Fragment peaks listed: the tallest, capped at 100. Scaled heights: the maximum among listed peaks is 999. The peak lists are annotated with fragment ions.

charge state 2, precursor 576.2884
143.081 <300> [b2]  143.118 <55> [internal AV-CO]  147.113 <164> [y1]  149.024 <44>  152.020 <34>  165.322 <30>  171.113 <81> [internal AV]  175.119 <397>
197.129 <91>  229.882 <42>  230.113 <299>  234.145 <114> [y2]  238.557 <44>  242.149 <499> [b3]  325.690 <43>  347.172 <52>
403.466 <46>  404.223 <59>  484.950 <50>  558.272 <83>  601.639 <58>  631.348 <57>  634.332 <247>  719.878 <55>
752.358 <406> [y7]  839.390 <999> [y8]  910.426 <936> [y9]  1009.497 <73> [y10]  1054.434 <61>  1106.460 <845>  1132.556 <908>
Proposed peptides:
#1 AAVASGQFDASK (prob. 99%)
Modified residues: none | Formula: C49H78N14O18 | Calculated monoisotopic mass: 1150.5619 Da | Error: +0.3 ppm | Source protein: Protein phosphatase 1 regulatory subunit 35 (Ppp1r35, Q9D8C8) | Position in protein: 124-135 | Organism: Mus musculus | Neutral mass: 1150.562 Da | Order taken from the database: G6-A10

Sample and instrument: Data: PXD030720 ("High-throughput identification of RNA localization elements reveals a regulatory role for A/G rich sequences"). The sample originates from Mus musculus. Conditions of this sample: material: RNA pull-down eluate from differentiated neuronal cell lysate; extract: desthiobiotinylated RNA affinity purification. Proteins were cut into peptides with trypsin. Instrument: Q Exactive HF. Processing: isotope clusters collapsed and converted to charge 1; other peaks left as measured.